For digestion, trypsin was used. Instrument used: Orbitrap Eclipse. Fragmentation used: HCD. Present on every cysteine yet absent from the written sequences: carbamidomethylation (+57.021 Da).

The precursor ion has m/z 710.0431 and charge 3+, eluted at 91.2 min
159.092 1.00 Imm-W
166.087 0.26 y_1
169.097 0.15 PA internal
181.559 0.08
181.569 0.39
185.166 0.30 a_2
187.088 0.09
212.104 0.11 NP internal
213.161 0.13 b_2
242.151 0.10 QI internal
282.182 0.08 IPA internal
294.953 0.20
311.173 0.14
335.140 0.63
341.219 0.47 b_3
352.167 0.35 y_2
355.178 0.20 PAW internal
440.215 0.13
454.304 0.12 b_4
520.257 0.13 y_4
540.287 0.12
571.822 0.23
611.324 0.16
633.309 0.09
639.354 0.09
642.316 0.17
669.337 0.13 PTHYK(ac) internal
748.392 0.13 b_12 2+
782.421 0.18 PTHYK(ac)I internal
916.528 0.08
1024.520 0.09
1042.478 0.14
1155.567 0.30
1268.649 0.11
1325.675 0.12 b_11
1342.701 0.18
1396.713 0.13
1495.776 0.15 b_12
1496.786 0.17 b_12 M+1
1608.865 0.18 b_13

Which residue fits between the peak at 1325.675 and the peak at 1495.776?
Gap 170.101: lysine (K) with acetylation, residue mass 170.106.

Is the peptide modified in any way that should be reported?
Yes, namely acetylation on K12.

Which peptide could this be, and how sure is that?
1) IVQIMQNPTHYK(ac)IPAWF, probability 0.99

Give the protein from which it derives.
Small ribosomal subunit protein uS13A (RPS18A, P0CX55), residues 69 to 85.

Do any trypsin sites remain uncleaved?
None present.

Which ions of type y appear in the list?
y1, y2 and y4.